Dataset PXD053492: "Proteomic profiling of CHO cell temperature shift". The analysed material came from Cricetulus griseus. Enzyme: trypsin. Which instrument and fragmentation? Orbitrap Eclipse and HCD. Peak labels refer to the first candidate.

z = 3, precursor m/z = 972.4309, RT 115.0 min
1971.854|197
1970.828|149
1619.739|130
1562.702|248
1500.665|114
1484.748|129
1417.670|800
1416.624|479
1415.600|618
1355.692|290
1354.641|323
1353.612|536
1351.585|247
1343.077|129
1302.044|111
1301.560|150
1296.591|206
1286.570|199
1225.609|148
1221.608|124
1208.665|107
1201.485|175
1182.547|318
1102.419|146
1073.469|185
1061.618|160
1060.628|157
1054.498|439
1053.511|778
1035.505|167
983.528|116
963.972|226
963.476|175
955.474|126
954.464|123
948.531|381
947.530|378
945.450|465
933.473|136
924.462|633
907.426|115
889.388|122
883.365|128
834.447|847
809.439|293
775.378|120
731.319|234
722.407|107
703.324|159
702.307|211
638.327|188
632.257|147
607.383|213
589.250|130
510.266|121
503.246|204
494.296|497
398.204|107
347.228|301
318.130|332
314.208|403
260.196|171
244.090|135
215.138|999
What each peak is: 260.196 (y(2) +IK) | 347.228 (y(3) +S) | 494.296 (y(4) +F) | 607.383 (y(5) +I) | 722.407 (y(6) +D) | 809.439 (y(7) +S) | 924.462 (y(8) +D) | 1053.511 (y(9) +E) | 1182.547 (y(10) +E) | 1296.591 (y(11) +N) | 1353.612 (y(12) +G) | 1500.665 (y(13) +F) | 1970.828 (y(17)) | 1301.560 (y(22)++) | 215.138 (b(2) +TL) | 314.208 (b(3) +V) | 945.450 (b(8)) | 1286.570 (b(11) +PED) | 1415.600 (b(12) +E) | 1562.702 (b(13) +F) | 907.426 (y(8)-NH3) | 1035.505 (y(9)-H2O) | 244.090 (internal NE)
Peptide matches:
1. TLVLDCHYPEDEFGNEEDSDIFSIK 99%
Calculated mass: 2914.2855 Da; Intensity explained: 46%; Bond coverage: 16 of 24; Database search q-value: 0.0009; Stretches of unproven order: T1-L2, L4-Y8, P9-D11, I24-K25